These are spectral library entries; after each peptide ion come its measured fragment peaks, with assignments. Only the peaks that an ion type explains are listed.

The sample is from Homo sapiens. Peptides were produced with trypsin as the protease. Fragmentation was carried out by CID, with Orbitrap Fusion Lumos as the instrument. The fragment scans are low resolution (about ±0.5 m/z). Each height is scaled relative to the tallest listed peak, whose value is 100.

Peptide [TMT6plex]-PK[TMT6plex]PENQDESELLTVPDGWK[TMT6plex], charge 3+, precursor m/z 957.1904
376.3	5	y1
619.3	11	y3
634.4	17	b7++
684.3	3	b2
699.0	8	b8++
734.3	3	y4
742.6	3	b9++
798.0	4	b10-H2O++
807.1	29	b10++
813.3	2	y5-H2O
831.4	100	y5
832.4	46	y5 iso1
863.7	47	b11++
920.2	56	b12++
930.5	15	y6
931.4	7	y6 iso1
961.8	41	b13-H2O++ or b13-NH3++
970.8	20	b13++
1010.9	28	b14-H2O++
1013.5	2	y7-H2O
1020.3	23	b14++
1031.5	14	y7
1144.7	5	y8
1257.7	2	y9
1258.7	2	y9 iso1
1612.7	2	b10
Chance of being right: 99%

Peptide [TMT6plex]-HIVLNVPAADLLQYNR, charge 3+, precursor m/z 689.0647
289.2	4	y2
346.9	6	b4++
367.3	3	b1
403.9	66	b5++ or y6++
452.3	16	y3
453.5	100	b6++
480.3	7	b2
532.3	3	y9++
537.6	7	b8++
573.3	9	b9++
579.4	13	b3
580.7	65	y10++
630.7	49	b10++ or y11++
693.4	3	y5
743.8	26	b12++ or y13++
806.5	11	b5 or y6
807.9	43	b13++
905.6	43	b6
921.5	6	y7
992.5	4	y8
1160.6	34	y10
Chance of being right: 99%

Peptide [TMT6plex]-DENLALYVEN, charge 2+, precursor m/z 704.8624
244.1	8	y2-H2O
262.0	16	y2
343.2	16	y3-H2O
361.1	22	y3
588.3	3	b3
637.3	15	y5
673.3	7	a4
695.9	11	p-H2O++
772.4	23	b5
885.5	100	b6
886.6	3	b6 iso1
1048.5	91	b7
1049.5	4	b7 iso1
1064.6	5	y9
1147.6	78	b8
1148.7	4	b8 iso1
1276.6	5	b9
Chance of being right: 99%

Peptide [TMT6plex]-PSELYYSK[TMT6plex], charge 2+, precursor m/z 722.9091
376.3	53	y1
463.3	47	y2
515.2	21	a3
543.3	78	b3
626.2	82	y3
656.3	76	b4
713.9	100	p-H2O++
789.4	87	y4
819.5	65	b5
820.3	13	b5 iso1
902.6	83	y5
982.5	39	b6
1031.5	28	y6
1069.5	41	b7
1118.6	22	y7
Chance of being right: 99%